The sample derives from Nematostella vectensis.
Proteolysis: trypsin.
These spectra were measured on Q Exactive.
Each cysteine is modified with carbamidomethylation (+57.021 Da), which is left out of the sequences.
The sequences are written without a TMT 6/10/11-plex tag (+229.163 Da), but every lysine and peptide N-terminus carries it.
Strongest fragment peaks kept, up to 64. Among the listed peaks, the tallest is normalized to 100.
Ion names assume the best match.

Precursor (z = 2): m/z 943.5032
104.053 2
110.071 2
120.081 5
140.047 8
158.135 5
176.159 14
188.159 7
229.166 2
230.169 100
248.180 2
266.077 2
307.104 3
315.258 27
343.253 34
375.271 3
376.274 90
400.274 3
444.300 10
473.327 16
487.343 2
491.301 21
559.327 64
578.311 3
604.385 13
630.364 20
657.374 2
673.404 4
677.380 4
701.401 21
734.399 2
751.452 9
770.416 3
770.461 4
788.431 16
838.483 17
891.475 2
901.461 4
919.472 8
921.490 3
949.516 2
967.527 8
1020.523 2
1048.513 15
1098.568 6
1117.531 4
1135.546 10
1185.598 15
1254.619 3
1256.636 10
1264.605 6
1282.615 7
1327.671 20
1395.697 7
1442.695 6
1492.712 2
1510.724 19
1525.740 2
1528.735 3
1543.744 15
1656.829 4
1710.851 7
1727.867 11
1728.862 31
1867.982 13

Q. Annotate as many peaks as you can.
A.
y1 +K	376.27
y2 +D	491.30
y3 +I	604.39
y4 +F	751.45
y5 +S	838.48
y6 +E	967.53
y7 +M	1098.57
y8 +S	1185.60
y9 +A	1256.64
y10 +A	1327.67
y11 +D	1442.70
y12 +T	1543.74
b1 +I	343.25
b2 +T	444.30
b3 +D	559.33
b4 +A	630.36
b5 +A	701.40
b6 +S	788.43
b7 +M	919.47
b8 +E	1048.51
b9 +S	1135.55
b10 +F	1282.62
b11 +I	1395.70
b12 +D	1510.72
y6-18	949.52
y12-18	1525.74
b6-18	770.42
b7-18	901.46
b9-18	1117.53
b10-18	1264.61
b12-18	1492.71
a1	315.26
a5	673.40
a7	891.48
a8	1020.52
a10	1254.62
M immonium	104.05
F immonium	120.08
tag ion	230.17

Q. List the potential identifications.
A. ITDAASMESFIDK, 0.99

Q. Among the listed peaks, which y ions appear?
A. y1, y2, y3, y4, y5, y6, y7, y8, y9, y10, y11 and y12.

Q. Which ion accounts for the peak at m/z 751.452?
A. m/z 751.452 is identified as y4, representing the last 4 residues (FIDK), charge 1+.

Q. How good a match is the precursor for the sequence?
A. The theoretical m/z is 943.5027, which gives an error of +0.5 ppm.